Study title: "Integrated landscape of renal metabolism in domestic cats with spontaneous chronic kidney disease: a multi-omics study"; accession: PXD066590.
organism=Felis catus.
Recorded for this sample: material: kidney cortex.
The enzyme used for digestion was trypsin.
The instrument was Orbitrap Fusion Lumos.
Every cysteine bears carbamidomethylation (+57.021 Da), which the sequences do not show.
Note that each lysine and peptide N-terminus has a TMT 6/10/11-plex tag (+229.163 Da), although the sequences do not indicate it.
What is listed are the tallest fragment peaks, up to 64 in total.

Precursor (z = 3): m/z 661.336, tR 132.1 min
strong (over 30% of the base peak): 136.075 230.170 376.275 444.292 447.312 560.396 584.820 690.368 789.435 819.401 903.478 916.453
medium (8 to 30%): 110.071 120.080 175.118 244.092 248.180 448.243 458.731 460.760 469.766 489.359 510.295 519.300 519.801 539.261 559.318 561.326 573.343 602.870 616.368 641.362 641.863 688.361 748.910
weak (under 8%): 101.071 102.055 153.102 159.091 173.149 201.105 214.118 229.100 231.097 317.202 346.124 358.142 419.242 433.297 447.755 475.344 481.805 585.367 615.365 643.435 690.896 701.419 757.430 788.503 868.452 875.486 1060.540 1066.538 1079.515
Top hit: SMLEVNYPMEN[+0.9840]GIVR
Match probability: 0.99
Molecular formula: C83[13C]4H141N20[15N]O27S2
Calculated mass: 1980.9852 Da
Share of listed intensity explained: 54%
Bond coverage: 12 of 14
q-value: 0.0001
Source protein: Actin-related protein 2 (CORO2B, A0ABI7XA77)
Protein's organism: Felis catus
Observed mass: 1980.986 Da
Residues whose order the peaks leave open: G12-V14
Peak annotations: 102.055 immonium E | 136.075 immonium Y | 175.118 y1 | 201.105 internal PM-CO | 214.118 internal VN | 229.100 internal PM | 230.170 intact tag | 317.202 b1 | 358.142 internal PME | 444.292 y4 | 448.243 b2 | 458.731 y8^2 | 559.318 y5 | 561.326 b3 | 688.361 y6 | 690.368 b4 | 789.435 b5 | 819.401 y7 | 875.486 a6 | 903.478 b6 | 916.453 y8 | 1066.538 b7 | 1079.515 y9